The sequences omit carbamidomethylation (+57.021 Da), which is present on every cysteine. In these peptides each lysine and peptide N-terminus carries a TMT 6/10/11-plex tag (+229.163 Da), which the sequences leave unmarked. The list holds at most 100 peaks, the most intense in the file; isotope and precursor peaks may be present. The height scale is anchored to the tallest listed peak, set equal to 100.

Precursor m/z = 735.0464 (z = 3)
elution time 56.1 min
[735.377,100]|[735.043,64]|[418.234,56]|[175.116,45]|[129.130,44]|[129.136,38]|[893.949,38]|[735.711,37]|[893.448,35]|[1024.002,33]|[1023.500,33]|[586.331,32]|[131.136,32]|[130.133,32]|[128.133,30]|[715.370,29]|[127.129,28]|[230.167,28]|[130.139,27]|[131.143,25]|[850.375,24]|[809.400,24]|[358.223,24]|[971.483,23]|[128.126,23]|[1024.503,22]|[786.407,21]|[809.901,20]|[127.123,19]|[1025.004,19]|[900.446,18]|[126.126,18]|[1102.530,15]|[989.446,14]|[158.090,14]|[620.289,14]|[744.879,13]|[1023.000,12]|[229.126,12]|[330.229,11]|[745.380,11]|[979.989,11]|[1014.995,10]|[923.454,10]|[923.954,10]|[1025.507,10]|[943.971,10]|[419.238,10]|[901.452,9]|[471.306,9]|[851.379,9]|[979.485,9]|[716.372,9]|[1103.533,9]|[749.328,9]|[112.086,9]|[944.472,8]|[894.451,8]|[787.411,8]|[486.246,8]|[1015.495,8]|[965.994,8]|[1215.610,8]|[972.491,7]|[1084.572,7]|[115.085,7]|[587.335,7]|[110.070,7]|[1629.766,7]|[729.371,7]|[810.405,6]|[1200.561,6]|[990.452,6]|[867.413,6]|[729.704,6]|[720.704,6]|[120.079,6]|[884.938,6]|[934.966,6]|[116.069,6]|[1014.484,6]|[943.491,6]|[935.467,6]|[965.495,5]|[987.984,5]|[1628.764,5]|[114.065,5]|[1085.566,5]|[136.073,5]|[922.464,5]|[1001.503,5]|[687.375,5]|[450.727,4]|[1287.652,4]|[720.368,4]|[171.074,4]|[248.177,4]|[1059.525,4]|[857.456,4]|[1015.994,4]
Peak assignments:
  112.086 Imm-R-NH3
  126.126 reporter ion
  127.123 reporter ion
  127.129 reporter ion
  128.126 reporter ion
  128.133 reporter ion
  129.130 reporter ion
  129.136 reporter ion
  130.133 reporter ion
  130.139 reporter ion
  131.136 reporter ion
  131.143 reporter ion
  158.090 y1-NH3
  175.116 y1
  229.126 y2-NH3
  230.167 whole tag
  330.229 a1
  358.223 b1
  418.234 y4
  419.238 y4 isotope
  471.306 b2
  586.331 b3
  587.335 b3 isotope
  620.289 y6
  687.375 a4
  715.370 b4
  716.372 b4 isotope
  729.371 parent-NH3³⁺
  729.704 parent-NH3³⁺ isotope
  735.043 parent³⁺
  735.377 parent³⁺ isotope
  735.711 parent³⁺ 2nd isotope
  744.879 y14²⁺
  745.380 y14²⁺ isotope
  749.328 y7
  786.407 b5
  787.411 b5 isotope
  809.400 y15²⁺
  809.901 y15²⁺ isotope
  810.405 y15²⁺ 2nd isotope
  850.375 y8
  851.379 y8 isotope
  884.938 b14-NH3²⁺
  893.448 b14²⁺
  893.949 b14²⁺ isotope
  894.451 b14²⁺ 2nd isotope
  900.446 b6
  901.452 b6 isotope
  923.454 y17²⁺
  923.954 y17²⁺ isotope
  934.966 b15-H2O²⁺
  935.467 b15-H2O²⁺ isotope
  943.491 a7
  943.971 b15²⁺
  944.472 b15²⁺ isotope
  971.483 b7
  972.491 b7 isotope
  979.485 b16²⁺
  979.989 b16²⁺ isotope
  989.446 y9-NH3
  990.452 y9-NH3 isotope
  1084.572 b8
  1085.566 b8 isotope
  1102.530 y10-NH3
  1103.533 y10-NH3 isotope
  1215.610 y11-NH3
Putative peptide: QLDEANALLRTESDTAAR (0.99)
Formula: C88[13C]4H156N27[15N]O34
Calculated mass: 2202.1443 Da
Mass error: -12.2 ppm
Matched intensity: 82%
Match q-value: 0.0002
From protein: Rho-associated protein kinase 2 (Rock2, P70336)
Organism: Mus musculus
Neutral mass: 2202.117 Da

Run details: The origin of the sample is Mus musculus. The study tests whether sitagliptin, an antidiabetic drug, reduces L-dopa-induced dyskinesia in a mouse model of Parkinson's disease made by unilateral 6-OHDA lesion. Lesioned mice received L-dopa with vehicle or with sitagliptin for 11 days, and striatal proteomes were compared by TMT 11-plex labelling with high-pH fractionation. Conditions of this sample: run type: fraction series; material: striatum; mixed conditions: vehicle + L-dopa and sitagliptin + L-dopa; fraction: fraction 09. Proteins were cut into peptides with trypsin. Recorded with HCD fragmentation (instrument: Orbitrap Exploris 240).